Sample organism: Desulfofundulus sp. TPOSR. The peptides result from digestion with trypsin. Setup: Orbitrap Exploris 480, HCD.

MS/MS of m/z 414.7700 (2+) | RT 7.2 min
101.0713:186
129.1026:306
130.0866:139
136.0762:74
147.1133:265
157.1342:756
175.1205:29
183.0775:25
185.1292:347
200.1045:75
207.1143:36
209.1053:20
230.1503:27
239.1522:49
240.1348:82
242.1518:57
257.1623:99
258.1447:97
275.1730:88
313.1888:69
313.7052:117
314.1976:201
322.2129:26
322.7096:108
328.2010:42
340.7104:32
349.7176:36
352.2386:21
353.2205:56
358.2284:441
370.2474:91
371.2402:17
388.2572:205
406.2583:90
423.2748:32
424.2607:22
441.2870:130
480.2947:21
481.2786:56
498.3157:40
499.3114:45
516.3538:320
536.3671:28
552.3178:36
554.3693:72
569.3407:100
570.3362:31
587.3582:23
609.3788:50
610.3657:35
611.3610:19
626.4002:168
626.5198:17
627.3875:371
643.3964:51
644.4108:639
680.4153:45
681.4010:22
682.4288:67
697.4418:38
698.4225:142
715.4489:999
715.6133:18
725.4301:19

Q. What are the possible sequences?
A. LAQKLGAK [high]

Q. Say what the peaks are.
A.
101.0713  imm Q
129.1026  y1-H2O
130.0866  y1-NH3
147.1133  y1
157.1342  a2
185.1292  b2
200.1045  internal AQ
242.1518  internal LGA
257.1623  y3-H2O
258.1447  y3-NH3
275.1730  y3
313.1888  b3
314.1976  y6-NH3²⁺
322.7096  y6²⁺
328.2010  internal AQK
349.7176  y7-NH3²⁺
358.2284  y7²⁺
370.2474  y4-H2O
388.2572  y4
406.2583  precursor-NH3²⁺
423.2748  b4-H2O
424.2607  b4-NH3
441.2870  b4
516.3538  y5
554.3693  b5
627.3875  y6-NH3
644.4108  y6
682.4288  b7
698.4225  y7-NH3
715.4489  y7

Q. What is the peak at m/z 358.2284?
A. It is y7²⁺ at m/z 358.2284: the last 7 residues (AQKLGAK), charge 2+.

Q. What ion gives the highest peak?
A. Assignment for m/z 715.4489: y7, i.e. the last 7 residues (AQKLGAK), charge 1+.

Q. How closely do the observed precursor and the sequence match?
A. The error is +3.1 ppm relative to the theoretical m/z of 414.7687.

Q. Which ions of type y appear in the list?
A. y1, y3, y4, y5, y6 and y7.